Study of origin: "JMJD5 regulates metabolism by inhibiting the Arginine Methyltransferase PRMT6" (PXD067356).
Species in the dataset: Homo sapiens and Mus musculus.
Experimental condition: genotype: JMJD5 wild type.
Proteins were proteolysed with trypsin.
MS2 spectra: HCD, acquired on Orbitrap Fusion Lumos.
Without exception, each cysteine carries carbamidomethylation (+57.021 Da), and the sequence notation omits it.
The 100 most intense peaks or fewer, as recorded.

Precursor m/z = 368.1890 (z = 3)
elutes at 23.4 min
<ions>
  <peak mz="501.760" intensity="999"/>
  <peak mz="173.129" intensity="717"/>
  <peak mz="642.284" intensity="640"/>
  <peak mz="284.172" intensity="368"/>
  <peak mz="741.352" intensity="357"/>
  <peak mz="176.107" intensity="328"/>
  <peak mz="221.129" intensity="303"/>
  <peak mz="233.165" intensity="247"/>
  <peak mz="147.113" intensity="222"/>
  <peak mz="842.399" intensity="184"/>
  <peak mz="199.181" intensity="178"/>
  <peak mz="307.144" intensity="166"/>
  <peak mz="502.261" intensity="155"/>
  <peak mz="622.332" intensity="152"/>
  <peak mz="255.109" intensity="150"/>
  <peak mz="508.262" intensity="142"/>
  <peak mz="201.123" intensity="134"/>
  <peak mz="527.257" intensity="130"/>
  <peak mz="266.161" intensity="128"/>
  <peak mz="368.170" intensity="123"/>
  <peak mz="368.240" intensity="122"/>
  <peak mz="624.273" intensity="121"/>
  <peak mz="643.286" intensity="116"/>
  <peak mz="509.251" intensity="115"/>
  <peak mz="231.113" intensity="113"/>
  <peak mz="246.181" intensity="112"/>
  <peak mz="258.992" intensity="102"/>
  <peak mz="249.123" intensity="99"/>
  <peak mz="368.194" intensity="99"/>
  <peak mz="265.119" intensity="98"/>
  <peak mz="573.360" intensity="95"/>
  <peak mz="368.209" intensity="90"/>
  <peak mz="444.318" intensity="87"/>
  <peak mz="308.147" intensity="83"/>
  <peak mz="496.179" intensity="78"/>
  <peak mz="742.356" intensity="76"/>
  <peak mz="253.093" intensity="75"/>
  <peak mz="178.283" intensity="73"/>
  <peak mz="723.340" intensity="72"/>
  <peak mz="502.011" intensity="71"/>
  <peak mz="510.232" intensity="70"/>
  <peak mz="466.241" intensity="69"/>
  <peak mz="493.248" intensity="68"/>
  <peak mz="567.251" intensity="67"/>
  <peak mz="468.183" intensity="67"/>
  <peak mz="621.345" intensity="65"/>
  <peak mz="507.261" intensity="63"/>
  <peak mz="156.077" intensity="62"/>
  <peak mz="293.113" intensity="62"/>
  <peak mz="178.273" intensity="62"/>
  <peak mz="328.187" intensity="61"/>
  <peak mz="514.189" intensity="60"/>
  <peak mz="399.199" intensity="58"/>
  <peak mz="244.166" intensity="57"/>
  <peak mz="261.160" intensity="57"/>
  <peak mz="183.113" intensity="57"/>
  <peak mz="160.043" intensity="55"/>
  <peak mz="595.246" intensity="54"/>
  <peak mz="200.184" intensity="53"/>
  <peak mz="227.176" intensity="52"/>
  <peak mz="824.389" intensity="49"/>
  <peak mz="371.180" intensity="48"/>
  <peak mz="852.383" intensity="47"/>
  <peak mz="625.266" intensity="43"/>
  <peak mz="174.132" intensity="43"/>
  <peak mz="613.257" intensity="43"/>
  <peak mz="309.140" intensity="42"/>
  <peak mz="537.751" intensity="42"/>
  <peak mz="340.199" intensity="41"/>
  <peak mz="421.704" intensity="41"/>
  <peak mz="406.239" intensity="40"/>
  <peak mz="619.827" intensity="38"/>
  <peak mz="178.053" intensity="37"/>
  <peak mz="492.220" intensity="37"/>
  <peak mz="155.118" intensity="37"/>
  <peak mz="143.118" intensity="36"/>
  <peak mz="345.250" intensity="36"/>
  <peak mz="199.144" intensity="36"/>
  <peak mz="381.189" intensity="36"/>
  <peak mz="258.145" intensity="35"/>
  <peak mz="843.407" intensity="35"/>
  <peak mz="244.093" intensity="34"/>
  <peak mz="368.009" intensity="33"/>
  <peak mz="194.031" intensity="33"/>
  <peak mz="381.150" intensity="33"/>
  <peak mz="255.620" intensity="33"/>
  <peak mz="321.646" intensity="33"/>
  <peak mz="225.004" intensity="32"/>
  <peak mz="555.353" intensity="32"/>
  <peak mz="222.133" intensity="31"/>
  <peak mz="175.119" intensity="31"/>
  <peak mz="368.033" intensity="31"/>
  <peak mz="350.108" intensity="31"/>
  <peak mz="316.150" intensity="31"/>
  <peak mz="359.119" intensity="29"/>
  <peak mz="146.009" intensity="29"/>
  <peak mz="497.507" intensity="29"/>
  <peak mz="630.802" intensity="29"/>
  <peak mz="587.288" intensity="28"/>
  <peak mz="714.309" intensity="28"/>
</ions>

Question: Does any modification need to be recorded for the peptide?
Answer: Negative.

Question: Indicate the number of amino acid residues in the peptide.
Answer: Peptide length = 9 residues.

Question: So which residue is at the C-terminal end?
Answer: Lysine (K).

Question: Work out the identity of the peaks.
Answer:
  147.113 y_1
  233.165 a_2
  255.620 y_4-NH3²⁺
  261.160 b_2
  266.161 y_2-H2O
  284.172 y_2
  316.150 internal TVD
  321.646 y_5²⁺
  359.119 internal DQD
  371.180 y_6²⁺
  381.150 internal QDH
  381.189 y_3-H2O
  399.199 y_3
  421.704 y_7²⁺
  496.179 internal DQDH
  509.251 y_4-H2O
  510.232 y_4-NH3
  527.257 y_4
  624.273 y_5-H2O
  642.284 y_5
  643.286 y_5+i
  723.340 y_6-H2O
  741.352 y_6
  742.356 y_6+i
  824.389 y_7-H2O
  842.399 y_7
  843.407 y_7+i

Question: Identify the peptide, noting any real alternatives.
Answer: IFTVDQDHK
Confidence: 99%

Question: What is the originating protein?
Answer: DNA repair and recombination protein RAD54B (RAD54B, Q9Y620, Homo sapiens), residues 385 to 393 (other genes whose proteins hold it: 1).